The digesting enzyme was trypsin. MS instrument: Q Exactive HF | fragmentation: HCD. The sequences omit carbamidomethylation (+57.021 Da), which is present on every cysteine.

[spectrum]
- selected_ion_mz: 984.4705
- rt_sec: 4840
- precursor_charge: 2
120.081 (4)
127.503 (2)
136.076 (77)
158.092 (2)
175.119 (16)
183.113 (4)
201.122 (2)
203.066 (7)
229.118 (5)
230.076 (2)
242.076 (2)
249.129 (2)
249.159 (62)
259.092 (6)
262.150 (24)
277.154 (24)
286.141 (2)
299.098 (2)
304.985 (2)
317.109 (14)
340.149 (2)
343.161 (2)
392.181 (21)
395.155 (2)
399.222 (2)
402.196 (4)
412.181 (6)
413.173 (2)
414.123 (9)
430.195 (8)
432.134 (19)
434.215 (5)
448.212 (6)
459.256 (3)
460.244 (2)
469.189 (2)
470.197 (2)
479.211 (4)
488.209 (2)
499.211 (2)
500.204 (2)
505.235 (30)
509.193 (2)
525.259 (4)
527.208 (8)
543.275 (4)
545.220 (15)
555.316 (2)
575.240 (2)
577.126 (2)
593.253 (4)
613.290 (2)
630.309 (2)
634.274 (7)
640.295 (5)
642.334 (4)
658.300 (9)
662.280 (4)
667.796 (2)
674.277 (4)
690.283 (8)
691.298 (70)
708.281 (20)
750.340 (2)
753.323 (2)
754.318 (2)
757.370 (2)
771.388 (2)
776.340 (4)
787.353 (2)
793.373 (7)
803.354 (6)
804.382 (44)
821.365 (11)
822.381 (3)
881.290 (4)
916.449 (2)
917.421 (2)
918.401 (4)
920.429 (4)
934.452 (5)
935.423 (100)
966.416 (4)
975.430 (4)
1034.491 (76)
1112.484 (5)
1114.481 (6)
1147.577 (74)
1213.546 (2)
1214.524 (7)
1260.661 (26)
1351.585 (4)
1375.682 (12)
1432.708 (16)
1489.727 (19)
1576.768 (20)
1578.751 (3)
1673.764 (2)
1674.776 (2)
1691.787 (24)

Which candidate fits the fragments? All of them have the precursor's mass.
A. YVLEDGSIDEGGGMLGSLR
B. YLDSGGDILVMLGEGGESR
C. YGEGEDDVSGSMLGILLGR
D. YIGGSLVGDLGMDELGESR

B.

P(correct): 99%
Marked peaks: 136.076 imm Y | 158.092 y1-NH3 | 175.119 y1 | 201.122 internal LD-CO | 203.066 internal DS | 229.118 internal LD | 230.076 internal GGD | 249.159 a2 | 262.150 y2 | 277.154 b2 | 286.141 internal GDI | 317.109 internal DSGG | 343.161 internal GGDI | 392.181 b3 | 399.222 internal GDIL | 448.212 y4 | 479.211 b4 | 488.209 y5-NH3 | 505.235 y5 | 575.240 b6-H2O | 593.253 b6 | 634.274 y6 | 674.277 y7-NH3 | 691.298 y7 | 708.281 b7 | 787.353 y8-NH3 | 793.373 a8 | 803.354 b8-H2O | 804.382 y8 | 821.365 b8 | 918.401 y9-NH3 | 934.452 b9 | 935.423 y9 | 1034.491 y10 | 1147.577 y11 | 1260.661 y12 | 1375.682 y13 | 1432.708 y14 | 1489.727 y15 | 1576.768 y16 | 1673.764 y17-H2O | 1674.776 y17-H2O+i | 1691.787 y17